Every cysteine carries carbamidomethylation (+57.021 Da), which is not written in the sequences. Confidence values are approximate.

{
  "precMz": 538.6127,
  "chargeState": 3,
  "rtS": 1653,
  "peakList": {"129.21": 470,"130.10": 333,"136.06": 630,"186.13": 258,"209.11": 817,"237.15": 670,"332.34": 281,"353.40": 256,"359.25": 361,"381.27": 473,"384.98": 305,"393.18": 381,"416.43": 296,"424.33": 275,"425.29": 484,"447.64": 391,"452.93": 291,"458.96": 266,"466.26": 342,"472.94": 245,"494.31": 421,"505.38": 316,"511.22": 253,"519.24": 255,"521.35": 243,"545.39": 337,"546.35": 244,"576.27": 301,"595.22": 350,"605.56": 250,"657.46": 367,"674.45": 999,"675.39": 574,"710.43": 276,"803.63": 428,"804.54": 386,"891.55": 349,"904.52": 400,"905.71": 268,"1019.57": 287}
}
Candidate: HVSGITDTEEERIK [confident, 99%]
Mass error: +6.6 ppm
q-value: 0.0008
Protein: Myomesin-1 (MYOM1, P52179)
Location: 147-160
Organism: Homo sapiens
Measured neutral mass: 1612.816 Da
Residues the ladder does not order: H1-V2, S3-G4, R12-K14
What each peak is:
m/z 129.21: y1-H2O
m/z 209.11: a2
m/z 237.15: b2
m/z 381.27: b4
m/z 416.43: y3
m/z 452.93: y7^2
m/z 494.31: b5
m/z 545.39: y4
m/z 595.22: b6
m/z 674.45: y5
m/z 675.39: y5+i
m/z 710.43: b7
m/z 803.63: y6
m/z 904.52: y7
m/z 905.71: y7+i
m/z 1019.57: y8

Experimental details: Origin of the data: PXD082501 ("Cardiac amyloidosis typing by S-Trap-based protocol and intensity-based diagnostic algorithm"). The analysed material came from Homo sapiens. Experimental condition: material: endomyocardial biopsy, amyloid-rich microdissected area; clinical group: cardiac amyloidosis; extract: S-Trap tryptic digest. The proteins were cleaved with trypsin. Run on Orbitrap Fusion, fragmented with HCD. Expect fragment mass errors of up to 0.5 m/z.